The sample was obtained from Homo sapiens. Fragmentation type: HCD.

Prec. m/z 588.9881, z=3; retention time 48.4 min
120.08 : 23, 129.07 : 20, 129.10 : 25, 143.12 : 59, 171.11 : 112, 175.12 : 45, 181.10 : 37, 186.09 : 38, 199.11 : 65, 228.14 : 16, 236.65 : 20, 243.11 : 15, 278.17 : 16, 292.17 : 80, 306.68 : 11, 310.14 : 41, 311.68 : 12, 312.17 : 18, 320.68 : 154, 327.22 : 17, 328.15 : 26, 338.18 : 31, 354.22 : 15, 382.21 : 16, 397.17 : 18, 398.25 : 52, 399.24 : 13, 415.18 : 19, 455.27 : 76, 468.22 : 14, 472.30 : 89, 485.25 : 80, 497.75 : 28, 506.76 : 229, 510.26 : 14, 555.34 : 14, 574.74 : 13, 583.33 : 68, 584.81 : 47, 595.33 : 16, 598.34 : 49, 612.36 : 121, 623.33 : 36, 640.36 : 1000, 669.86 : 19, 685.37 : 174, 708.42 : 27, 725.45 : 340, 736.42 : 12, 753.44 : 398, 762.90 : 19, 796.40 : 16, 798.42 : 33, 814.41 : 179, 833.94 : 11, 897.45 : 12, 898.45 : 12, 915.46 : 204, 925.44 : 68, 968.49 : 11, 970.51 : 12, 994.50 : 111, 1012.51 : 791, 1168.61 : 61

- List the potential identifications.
  1. RVAAGQGLPTESLFYR [confident]

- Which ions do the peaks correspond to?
  120.08,imm. F
129.07,internal AG
143.12,internal VA-28
171.11,internal VA
175.12,y1
181.10,internal PT-18
186.09,internal GQ
199.11,internal PT
228.14,b5^2+
243.11,internal GQG
292.17,b6^2+
310.14,internal PTE-18
311.68,b7-18^2+
312.17,b7-17^2+
320.68,b7^2+
327.22,b3
328.15,internal PTE
338.18,y2
398.25,b4
415.18,internal PTES
455.27,b5
468.22,y3-17
485.25,y3
497.75,y8-18^2+
506.76,y8^2+
555.34,a6
583.33,b6
598.34,y4
612.36,a7
623.33,b7-17
640.36,b7
685.37,y5
725.45,a8
736.42,b8-17
753.44,b8
796.40,y6-18
814.41,y6
897.45,y7-18
898.45,y7-18 M+1
915.46,y7
994.50,y8-18
1012.51,y8